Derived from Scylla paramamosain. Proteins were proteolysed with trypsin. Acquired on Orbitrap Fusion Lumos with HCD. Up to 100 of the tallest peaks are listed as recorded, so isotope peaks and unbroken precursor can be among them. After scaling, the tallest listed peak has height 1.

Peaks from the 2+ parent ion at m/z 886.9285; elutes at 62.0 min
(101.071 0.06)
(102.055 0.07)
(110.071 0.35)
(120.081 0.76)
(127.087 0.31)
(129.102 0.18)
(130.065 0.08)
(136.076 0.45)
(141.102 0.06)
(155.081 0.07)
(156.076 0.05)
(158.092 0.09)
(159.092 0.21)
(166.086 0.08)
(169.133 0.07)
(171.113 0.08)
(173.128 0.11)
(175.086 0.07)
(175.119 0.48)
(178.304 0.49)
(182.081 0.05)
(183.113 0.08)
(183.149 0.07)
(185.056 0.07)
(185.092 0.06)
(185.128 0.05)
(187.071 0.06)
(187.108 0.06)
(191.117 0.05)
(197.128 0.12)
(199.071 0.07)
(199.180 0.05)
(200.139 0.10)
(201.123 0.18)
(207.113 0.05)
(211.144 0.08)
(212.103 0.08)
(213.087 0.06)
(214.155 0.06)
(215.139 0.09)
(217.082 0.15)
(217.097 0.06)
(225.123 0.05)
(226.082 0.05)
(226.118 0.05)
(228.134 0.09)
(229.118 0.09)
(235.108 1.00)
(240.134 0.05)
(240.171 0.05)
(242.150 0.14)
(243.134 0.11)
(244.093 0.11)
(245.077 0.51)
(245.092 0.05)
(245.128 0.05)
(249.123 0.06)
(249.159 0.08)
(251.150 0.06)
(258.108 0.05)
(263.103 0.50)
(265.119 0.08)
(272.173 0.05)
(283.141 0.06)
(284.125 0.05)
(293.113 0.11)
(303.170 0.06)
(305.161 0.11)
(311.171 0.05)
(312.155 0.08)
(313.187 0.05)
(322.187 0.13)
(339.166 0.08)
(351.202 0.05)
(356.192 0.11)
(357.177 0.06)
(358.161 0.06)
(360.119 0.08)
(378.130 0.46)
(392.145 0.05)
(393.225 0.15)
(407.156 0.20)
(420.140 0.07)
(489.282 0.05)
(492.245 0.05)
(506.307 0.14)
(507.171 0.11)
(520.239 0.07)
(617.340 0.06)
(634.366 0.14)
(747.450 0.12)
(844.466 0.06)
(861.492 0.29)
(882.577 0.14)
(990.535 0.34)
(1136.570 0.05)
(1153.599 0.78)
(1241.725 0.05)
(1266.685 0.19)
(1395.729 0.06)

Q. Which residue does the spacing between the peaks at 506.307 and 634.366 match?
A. Gap of 128.059 observed, consistent with residue mass 128.059 for glutamine (Q).

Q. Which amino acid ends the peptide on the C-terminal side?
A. Arginine, i.e. R.

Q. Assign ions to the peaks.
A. Imm-Q at 101.071, Imm-E at 102.055, Imm-F at 120.081, Imm-Y at 136.076, y1-NH3 at 158.092, y1 at 175.119, int LA at 185.128, int NI-CO at 200.139, int IQ-CO at 214.155, int EI-CO at 215.139, int DE-CO at 217.082, int EI-H2O at 225.123, int EN-H2O at 226.082, int NI at 228.134, a2 at 235.108, int IQ at 242.150, int EI at 243.134, int EN at 244.093, int DE at 245.077, b2-H2O at 245.092, b2 at 263.103, int YE-CO at 265.119, int YE at 293.113, y2-NH3 at 305.161, int QLA at 313.187, y2 at 322.187, int ENI-H2O at 339.166, int NIQ at 356.192, int ENI at 357.177, int DEI at 358.161, b3-H2O at 360.119, b3 at 378.130, int FDE at 392.145, y3 at 393.225, int YEN at 407.156, y4-NH3 at 489.282, y4 at 506.307, b4 at 507.171, int IYEN at 520.239, y5-NH3 at 617.340, y5 at 634.366, y6 at 747.450, y7-NH3 at 844.466, y7 at 861.492, y8 at 990.535, y9-NH3 at 1136.570, y9 at 1153.599, y10 at 1266.685, y11 at 1395.729

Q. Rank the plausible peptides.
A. DFDEIYENIQLAFR
Match confidence: 99%

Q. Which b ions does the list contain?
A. b2, b3 and b4.